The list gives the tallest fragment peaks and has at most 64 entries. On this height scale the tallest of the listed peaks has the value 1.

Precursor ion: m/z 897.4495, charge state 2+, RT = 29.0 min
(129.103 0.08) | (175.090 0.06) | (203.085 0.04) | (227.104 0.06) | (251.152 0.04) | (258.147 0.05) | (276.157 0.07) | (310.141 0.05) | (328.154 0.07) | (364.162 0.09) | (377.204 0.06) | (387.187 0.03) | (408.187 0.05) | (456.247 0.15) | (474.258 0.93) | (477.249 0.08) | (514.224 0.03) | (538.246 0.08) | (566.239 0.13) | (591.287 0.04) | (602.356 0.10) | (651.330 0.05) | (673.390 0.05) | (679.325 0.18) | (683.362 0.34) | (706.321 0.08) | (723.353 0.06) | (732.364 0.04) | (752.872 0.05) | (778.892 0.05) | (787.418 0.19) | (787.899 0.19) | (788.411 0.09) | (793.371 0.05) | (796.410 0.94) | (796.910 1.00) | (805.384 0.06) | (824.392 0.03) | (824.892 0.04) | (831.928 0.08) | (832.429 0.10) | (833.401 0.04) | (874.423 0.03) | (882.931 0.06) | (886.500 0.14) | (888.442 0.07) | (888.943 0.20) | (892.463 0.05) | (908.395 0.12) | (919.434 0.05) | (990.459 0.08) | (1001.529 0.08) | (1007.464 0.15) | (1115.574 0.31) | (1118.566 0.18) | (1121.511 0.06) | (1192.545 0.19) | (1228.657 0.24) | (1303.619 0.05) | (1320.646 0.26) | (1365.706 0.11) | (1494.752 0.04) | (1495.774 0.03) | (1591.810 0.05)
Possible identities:
- MAPEHLNDVNAKPTEK (99%)
Modified residues: none; Mass error: +3.7 ppm; Cleavages seen: 15 of 15; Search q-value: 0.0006; From protein: Receptor-interacting serine/threonine-protein kinase 1 (RIPK1, Q13546); Protein positions: 193-208; Species: Homo sapiens; Termini: one end was not made by the enzyme; Residues the ladder does not order: none
Explained peaks: [(129.103, "y1-H2O"), (175.090, "a2"), (203.085, "b2"), (227.104, "internal-PE"), (251.152, "internal-HL"), (258.147, "y2-H2O"), (276.157, "y2"), (310.141, "internal-PTE-H2O"), (328.154, "internal-PTE"), (364.162, "internal-PEH"), (377.204, "y3"), (456.247, "y4-H2O"), (474.258, "y4"), (477.249, "internal-PEHL"), (538.246, "a5"), (566.239, "b5"), (591.287, "internal-PEHLN"), (602.356, "y5"), (651.330, "a6"), (673.390, "y6"), (679.325, "b6"), (683.362, "y12(2+)"), (706.321, "internal-PEHLND"), (787.899, "y14-NH3(2+)"), (793.371, "b7"), (796.410, "y14(2+)"), (796.910, "y14(2+) M+1"), (824.392, "b15(2+)"), (824.892, "b15(2+) M+1"), (831.928, "y15(2+)"), (832.429, "y15(2+) M+1"), (886.500, "y8"), (888.442, "precursor-H2O(2+)"), (888.943, "precursor-NH3(2+)"), (908.395, "b8"), (1001.529, "y9"), (1007.464, "b9"), (1115.574, "y10"), (1121.511, "b10"), (1192.545, "b11"), (1228.657, "y11"), (1303.619, "b12-NH3"), (1320.646, "b12"), (1365.706, "y12"), (1494.752, "y13"), (1591.810, "y14")]

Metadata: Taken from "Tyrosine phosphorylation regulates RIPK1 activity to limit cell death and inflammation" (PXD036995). Material from Homo sapiens was analysed. Sample details: strain: HEK293T; material: cells; genotype: overexpression of Flag-tagged human RIPK1; treatment: anti-Flag pull-down of Flag-RIPK1; extract: anti-Flag immunoprecipitate, in-gel tryptic digest. Enzymatic digestion was performed using trypsin. MS/MS on Orbitrap Fusion, fragmentation by HCD.